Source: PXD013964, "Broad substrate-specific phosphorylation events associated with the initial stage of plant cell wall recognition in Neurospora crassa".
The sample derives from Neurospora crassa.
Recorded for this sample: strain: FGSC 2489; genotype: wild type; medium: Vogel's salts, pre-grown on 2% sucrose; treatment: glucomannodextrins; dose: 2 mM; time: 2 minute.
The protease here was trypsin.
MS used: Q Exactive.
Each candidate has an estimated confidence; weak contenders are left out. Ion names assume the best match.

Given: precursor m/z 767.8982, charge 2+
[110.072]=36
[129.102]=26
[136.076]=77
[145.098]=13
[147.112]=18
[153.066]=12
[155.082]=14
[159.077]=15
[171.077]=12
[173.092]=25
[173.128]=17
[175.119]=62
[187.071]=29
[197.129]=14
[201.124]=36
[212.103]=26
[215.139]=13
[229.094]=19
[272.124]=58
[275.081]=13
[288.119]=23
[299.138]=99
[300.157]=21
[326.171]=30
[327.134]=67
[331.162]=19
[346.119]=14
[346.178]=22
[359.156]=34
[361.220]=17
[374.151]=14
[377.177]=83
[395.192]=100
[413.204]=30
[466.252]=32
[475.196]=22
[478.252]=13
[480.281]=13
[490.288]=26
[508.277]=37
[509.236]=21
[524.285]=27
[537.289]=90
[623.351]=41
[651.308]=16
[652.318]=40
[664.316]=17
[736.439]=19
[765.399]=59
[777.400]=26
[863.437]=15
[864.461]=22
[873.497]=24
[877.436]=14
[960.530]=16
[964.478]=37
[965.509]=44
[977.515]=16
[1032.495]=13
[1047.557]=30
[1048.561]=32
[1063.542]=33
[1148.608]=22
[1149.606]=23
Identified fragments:
y1 +K 147.112
y4 +ITE 490.288
y7 +C(cam)NV 863.437
y8 +T 964.478
y9 +V 1063.542
b2 +AT 173.092
b4 +GE 359.156
y1-H2O 129.102
b2-H2O 155.082
b3-H2O 212.103
a2 145.098
a4 331.162
Top candidate: ATGEIVTC(cam)NVITEK
Assignment confidence: fairly confident, 90%
Alternatives: nothing close
Mods: carbamidomethylation on C8
Elemental formula: C64H111N17O24S
Matched intensity: 15%
Backbone bonds with an ion: 7 of 13
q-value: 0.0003
Taxon: Neurospora crassa
Precursor neutral mass: 1533.782 Da
Order taken from the database: A1-T2, G3-E4, C8-V10, I11-E13